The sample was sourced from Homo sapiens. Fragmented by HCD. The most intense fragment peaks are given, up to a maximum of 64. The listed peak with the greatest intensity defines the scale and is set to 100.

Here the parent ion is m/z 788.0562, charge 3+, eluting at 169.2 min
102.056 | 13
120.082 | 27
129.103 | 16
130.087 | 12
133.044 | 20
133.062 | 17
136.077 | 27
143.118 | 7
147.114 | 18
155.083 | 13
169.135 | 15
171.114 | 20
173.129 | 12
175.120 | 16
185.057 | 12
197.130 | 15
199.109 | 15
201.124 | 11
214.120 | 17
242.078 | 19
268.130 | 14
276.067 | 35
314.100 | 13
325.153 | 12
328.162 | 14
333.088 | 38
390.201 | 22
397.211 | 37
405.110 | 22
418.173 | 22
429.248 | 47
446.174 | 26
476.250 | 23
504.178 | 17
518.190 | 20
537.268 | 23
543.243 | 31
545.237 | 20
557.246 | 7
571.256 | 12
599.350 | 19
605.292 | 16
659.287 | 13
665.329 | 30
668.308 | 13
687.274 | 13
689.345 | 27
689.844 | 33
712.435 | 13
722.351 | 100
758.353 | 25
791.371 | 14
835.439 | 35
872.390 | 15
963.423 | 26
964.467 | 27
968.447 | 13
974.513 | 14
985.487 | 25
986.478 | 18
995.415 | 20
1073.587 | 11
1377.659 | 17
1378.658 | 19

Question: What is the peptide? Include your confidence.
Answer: DC(cam)GIVNVNIPTSGAEIGGAFGGEK (confidence 0.99)

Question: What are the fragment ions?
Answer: 722.35: y8 | 333.09: b3 | 276.07: b2 | 835.44: y9 | 689.84: y15²⁺ 13C | 543.24: internal-PTSGAE | 665.33: y7 | 120.08: imm F | 689.35: y15²⁺ | 964.47: y10 | 446.17: b4 | 758.35: b7 | 985.49: b9 | 537.27: y5 | 390.20: y4 | 545.24: b5 | 133.04: imm C(cam) | 171.11: internal-GI | 1378.66: y15 13C | 147.11: y1 | 1377.66: y15 | 214.12: internal-VN | 129.10: y1-H2O | 872.39: b8 | 199.11: internal-PT | 328.16: internal-NVN | 968.45: b9-NH3 | 659.29: b6 | 102.06: imm E | 130.09: y1-NH3 | 143.12: internal-GI-CO

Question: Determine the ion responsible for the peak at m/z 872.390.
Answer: That peak, m/z 872.390, is b8: the first 8 residues (DCGIVNVN), charge 1+.